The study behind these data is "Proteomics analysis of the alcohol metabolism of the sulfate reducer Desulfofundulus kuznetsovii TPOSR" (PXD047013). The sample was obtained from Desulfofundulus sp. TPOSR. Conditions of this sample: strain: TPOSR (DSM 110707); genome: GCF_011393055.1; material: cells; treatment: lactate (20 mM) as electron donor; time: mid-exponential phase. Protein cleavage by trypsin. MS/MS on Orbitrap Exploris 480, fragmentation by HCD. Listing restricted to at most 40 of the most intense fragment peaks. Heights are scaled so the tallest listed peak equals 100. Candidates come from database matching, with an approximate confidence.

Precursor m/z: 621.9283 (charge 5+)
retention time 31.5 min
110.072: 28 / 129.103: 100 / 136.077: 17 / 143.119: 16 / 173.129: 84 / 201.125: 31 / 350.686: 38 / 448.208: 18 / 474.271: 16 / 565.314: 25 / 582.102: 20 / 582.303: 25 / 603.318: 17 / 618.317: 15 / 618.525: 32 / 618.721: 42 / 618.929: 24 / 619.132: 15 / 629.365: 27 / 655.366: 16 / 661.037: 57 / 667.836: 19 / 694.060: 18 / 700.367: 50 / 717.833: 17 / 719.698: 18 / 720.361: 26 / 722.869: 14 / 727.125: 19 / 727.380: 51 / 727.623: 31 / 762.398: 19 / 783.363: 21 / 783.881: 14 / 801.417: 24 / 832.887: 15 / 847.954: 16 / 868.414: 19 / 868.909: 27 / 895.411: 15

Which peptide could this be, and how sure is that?
SLGSHNANNMVHATMVALKSLKTPEEVAR
ID confidence: very strong, 99%
Alternative assignments: none found

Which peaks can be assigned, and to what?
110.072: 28 imm H / 129.103: 100 unassigned / 136.077: 17 unassigned / 143.119: 16 unassigned / 173.129: 84 a2 / 201.125: 31 b2 / 350.686: 38 y6(2+) / 448.208: 18 b9(2+) / 474.271: 16 y4 / 565.314: 25 y10(2+) / 582.102: 20 unassigned / 582.303: 25 unassigned / 603.318: 17 y5 / 618.317: 15 precursor-H2O(5+) / 618.525: 32 precursor-NH3(5+) / 618.721: 42 precursor-NH3(5+) M+1 / 618.929: 24 unassigned / 619.132: 15 unassigned / 629.365: 27 y11(2+) / 655.366: 16 unassigned / 661.037: 57 y18(3+) / 667.836: 19 unassigned / 694.060: 18 y19(3+) / 700.367: 50 y6 / 717.833: 17 b14(2+) / 719.698: 18 unassigned / 720.361: 26 unassigned / 722.869: 14 unassigned / 727.125: 19 unassigned / 727.380: 51 unassigned / 727.623: 31 unassigned / 762.398: 19 unassigned / 783.363: 21 b15(2+) / 783.881: 14 unassigned / 801.417: 24 y7 / 832.887: 15 b16(2+) / 847.954: 16 unassigned / 868.414: 19 b17(2+) / 868.909: 27 b17(2+) M+1 / 895.411: 15 b9

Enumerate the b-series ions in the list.
b2, b9, b14, b15, b16 and b17.

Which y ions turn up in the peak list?
y4, y5, y6, y7, y10, y11, y18 and y19.

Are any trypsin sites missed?
2 in total, after K19 and K22.